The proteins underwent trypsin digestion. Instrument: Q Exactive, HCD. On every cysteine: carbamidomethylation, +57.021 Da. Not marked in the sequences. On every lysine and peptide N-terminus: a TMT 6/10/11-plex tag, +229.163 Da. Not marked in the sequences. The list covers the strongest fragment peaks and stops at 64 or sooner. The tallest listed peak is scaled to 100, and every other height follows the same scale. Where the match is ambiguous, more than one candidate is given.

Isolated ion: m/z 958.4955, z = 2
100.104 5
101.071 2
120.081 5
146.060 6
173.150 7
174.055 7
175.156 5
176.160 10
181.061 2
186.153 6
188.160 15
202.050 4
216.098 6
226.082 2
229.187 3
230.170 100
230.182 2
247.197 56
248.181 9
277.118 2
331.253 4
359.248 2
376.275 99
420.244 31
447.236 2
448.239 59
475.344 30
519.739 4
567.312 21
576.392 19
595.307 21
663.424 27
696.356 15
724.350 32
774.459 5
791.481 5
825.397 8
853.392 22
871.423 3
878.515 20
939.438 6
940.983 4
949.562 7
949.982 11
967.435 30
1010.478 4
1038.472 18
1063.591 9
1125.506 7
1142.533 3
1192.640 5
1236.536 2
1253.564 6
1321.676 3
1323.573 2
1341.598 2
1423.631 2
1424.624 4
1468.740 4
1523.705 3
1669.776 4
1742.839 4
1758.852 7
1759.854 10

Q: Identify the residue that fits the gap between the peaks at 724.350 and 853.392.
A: The two peaks differ by 129.042; this matches glutamate (E), residue mass 129.043.

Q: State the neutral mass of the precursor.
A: The value is 1914.976 Da, the product of (m/z − 1.00728) and 2.

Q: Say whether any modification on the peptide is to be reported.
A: Yes, this peptide has dioxidation on W1.

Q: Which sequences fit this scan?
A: W[+31.9898]FEENASQSTVK
Conf.: strong, 90%
Other possibilities: none

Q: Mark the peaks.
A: 101.071 immonium Q | 120.081 immonium F | 216.098 int(SQ) | 230.170 whole tag | 277.118 int(FE) | 359.248 y1-NH3 | 376.275 y1 | 420.244 a1 | 448.239 b1 | 475.344 y2 | 567.312 a2 | 576.392 y3 | 595.307 b2 | 663.424 y4 | 696.356 a3 | 724.350 b3 | 774.459 y5-NH3 | 791.481 y5 | 825.397 a4 | 853.392 b4 | 878.515 y6 | 939.438 a5 | 949.982 precursor-NH3(2+) | 967.435 b5 | 1010.478 a6 | 1038.472 b6 | 1063.591 y8 | 1125.506 b7 | 1192.640 y9 | 1236.536 b8-NH3 | 1253.564 b8 | 1321.676 y10 | 1323.573 b9-NH3 | 1423.631 b10-H2O | 1424.624 b10-NH3 | 1468.740 y11

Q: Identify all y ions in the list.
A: y1, y2, y3, y4, y5, y6, y8, y9, y10 and y11.

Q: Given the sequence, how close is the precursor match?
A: Compared with the calculated m/z (958.4937), the error amounts to +1.8 ppm.

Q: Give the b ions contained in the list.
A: b1, b2, b3, b4, b5, b6, b7 and b8.

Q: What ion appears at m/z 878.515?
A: The signal at m/z 878.515 is annotated y6: the last 6 residues (SQSTVK), charge 1+.